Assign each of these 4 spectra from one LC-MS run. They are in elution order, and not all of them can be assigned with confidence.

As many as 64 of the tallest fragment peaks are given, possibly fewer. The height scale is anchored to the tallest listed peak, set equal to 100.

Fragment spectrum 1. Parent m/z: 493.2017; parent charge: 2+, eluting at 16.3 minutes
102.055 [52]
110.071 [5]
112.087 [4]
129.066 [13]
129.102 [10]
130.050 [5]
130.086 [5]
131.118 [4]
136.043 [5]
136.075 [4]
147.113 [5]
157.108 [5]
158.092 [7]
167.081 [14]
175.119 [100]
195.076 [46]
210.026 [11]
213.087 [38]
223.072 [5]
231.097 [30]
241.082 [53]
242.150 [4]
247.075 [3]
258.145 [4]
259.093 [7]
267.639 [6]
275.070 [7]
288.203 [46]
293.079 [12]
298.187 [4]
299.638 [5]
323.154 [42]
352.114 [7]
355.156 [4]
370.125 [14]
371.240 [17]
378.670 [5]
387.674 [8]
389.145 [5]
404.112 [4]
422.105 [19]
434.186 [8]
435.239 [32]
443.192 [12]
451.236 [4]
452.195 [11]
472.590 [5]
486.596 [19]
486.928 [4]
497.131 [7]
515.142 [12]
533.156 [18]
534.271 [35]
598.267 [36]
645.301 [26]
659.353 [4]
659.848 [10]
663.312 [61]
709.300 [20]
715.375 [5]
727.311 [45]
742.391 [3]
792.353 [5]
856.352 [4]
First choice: EEEM[Dioxidation]M[Oxidation]IR
Reliability: high
Formula: C37H64N10O17S2 | Matched intensity: 61% | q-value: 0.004 | From protein: Splicing factor, proline- and glutamine-rich (Sfpq, Q8VIJ6)
Peak labels:
* 175.119 = y1
* 663.312 = y5-CH4SO
* 241.082 = b2-H2O
* 102.055 = a1
* 288.203 = y2
* 727.311 = y5
* 598.267 = y4
* 534.271 = y4-CH4SO
* 435.239 = y3
* 231.097 = a2
* 709.300 = y5-H2O
* 533.156 = b4-H2O
* 371.240 = y3-CH4SO
* 370.125 = b3-H2O
* 293.079 = EM[Dioxidation] internal
* 158.092 = y1-NH3
* 259.093 = b2
* 275.070 = EM[Dioxidation]-H2O internal
* 267.639 = y4-CH4SO++
* 299.638 = y4++
* 157.108 = y1-H2O
* 792.353 = y6-CH4SO
* 856.352 = y6
* 112.087 = imm(R-NH3)
* 355.156 = y5-H2O++

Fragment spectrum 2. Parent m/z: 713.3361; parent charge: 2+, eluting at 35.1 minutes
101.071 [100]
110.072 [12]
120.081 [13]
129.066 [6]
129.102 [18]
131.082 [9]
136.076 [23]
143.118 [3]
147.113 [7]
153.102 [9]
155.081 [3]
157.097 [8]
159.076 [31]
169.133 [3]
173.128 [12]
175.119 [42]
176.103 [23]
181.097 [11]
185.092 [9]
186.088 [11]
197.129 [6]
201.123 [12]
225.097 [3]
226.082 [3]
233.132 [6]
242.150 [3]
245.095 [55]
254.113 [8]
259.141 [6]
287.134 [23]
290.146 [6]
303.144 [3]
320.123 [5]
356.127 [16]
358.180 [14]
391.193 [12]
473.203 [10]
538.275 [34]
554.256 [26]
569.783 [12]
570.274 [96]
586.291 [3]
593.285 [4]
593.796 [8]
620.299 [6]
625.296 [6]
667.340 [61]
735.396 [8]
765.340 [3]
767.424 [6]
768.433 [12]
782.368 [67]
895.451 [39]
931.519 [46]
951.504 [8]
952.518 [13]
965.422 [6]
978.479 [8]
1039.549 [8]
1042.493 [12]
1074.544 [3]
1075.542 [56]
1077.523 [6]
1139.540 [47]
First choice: TGQPM[Oxidation]IN[Deamidated]LYTDR
Reliability: very high
Formula: C60H96N16O22S | Matched intensity: 69% | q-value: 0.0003
Peak labels:
* 101.071 = imm(Q)
* 570.274 = y9++
* 782.368 = y6
* 667.340 = y5
* 1075.542 = y9-CH4SO
* 245.095 = PM[Oxidation] internal
* 1139.540 = y9
* 175.119 = y1
* 895.451 = y7
* 538.275 = y9-CH4SO++
* 159.076 = b2
* 554.256 = y4
* 136.076 = imm(Y)
* 287.134 = b3
* 358.180 = PM[Oxidation]I internal
* 391.193 = y3
* 1042.493 = y8
* 186.088 = GQ internal
* 473.203 = PM[Oxidation]IN[Deamidated] internal
* 131.082 = a2
* 290.146 = y2
* 259.141 = a3
* 625.296 = y10-H2O++
* 765.340 = y6-NH3
* 586.291 = PM[Oxidation]IN[Deamidated]L internal

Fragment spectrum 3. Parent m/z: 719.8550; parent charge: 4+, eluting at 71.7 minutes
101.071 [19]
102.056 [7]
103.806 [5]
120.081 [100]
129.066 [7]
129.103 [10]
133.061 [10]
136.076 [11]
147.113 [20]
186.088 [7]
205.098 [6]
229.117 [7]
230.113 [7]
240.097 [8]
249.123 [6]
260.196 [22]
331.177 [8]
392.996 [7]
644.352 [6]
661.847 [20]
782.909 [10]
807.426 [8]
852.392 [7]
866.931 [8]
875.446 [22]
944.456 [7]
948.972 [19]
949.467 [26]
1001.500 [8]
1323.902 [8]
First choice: AGTFQAFEQFGQQ[Deamidated]LLAHGHYASPEIK
Reliability: moderate
Lower-ranked matches: AGTFQAFEQFGQ[Deamidated]QLLAHGHYASPEIK (very low)
Same sequence; the site is what is uncertain.
From protein: Spectrin alpha chain, non-erythrocytic 1 (Sptan1, P16546)
Peak labels (top candidate):
* 120.081 = imm(F)
* 949.467 = y17++ isotope
* 260.196 = y2
* 875.446 = y16++
* 661.847 = y12++
* 147.113 = y1
* 101.071 = a2
* 948.972 = y17++
* 136.076 = imm(Y)
* 782.909 = y14++
* 129.103 = y1-H2O
* 1001.500 = y9
* 807.426 = y7
* 866.931 = y16-NH3++
* 230.113 = b3
* 852.392 = b8
* 129.066 = b2
* 186.088 = GQ internal
* 102.056 = imm(E)
* 644.352 = y6
* 249.123 = TF internal
* 205.098 = FG internal

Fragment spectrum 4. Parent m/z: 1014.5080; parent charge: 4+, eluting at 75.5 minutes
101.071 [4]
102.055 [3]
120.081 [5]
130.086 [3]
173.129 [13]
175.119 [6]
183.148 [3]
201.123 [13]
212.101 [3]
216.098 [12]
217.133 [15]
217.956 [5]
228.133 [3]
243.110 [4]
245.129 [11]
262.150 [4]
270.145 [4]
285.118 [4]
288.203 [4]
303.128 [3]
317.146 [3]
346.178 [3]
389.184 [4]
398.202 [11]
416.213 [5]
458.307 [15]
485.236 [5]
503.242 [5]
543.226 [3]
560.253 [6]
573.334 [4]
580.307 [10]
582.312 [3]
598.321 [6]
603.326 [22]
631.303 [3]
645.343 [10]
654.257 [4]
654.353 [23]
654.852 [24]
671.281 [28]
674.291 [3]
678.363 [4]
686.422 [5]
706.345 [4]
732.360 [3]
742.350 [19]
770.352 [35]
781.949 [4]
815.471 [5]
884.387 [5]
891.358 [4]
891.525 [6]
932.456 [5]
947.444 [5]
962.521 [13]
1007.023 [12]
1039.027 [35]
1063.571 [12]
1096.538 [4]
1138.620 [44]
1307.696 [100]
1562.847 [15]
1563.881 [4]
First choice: SISQSISQTVSQTTSQSLNPPSM[Oxidation]NQVPFTFELDAVLR at M+1
Reliability: moderate
Lower-ranked matches: SISQSISQTVSQTTSQSLN[Deamidated]PPSM[Oxidation]NQVPFTFELDAVLR (very low)
Deamidation and a 13C precursor both add about 1 Da.
Peak labels (top candidate):
* 1307.696 = y11
* 1039.027 = y18++
* 671.281 = PPSM[Oxidation]NQ internal
* 654.852 = y11++ isotope
* 654.353 = y11++
* 217.133 = PF-CO internal
* 458.307 = y4
* 201.123 = b2
* 962.521 = y8
* 173.129 = a2
* 216.098 = SQ internal
* 1063.571 = y9
* 1007.023 = y18-CH4SO++
* 245.129 = PF internal
* 398.202 = b4-H2O
* 645.343 = y11-H2O++
* 598.321 = b6-H2O
* 175.119 = y1
* 416.213 = b4
* 932.456 = b9
* 485.236 = b5-H2O
* 686.422 = y6
* 815.471 = y7
* 120.081 = imm(F)
* 503.242 = b5
* 101.071 = imm(Q)
* 243.110 = NQ internal
* 288.203 = y2
* 270.145 = b3-H2O
* 285.118 = SQS-H2O internal
* 573.334 = y5
* 228.133 = LN internal
* 346.178 = PFT internal
* 303.128 = SQS internal
* 102.055 = imm(E)
* 212.101 = NP internal
* 317.146 = SQT internal

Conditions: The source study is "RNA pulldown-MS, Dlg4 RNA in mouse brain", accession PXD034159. The sample under study is from Mus musculus. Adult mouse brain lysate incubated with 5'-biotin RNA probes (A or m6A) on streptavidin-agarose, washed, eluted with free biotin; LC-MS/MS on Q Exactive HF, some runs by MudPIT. The sample: material: brain lysate; extract: RNA pulldown eluate (biotin elution). Digestion protease: trypsin. The peptides were measured on Q Exactive HF.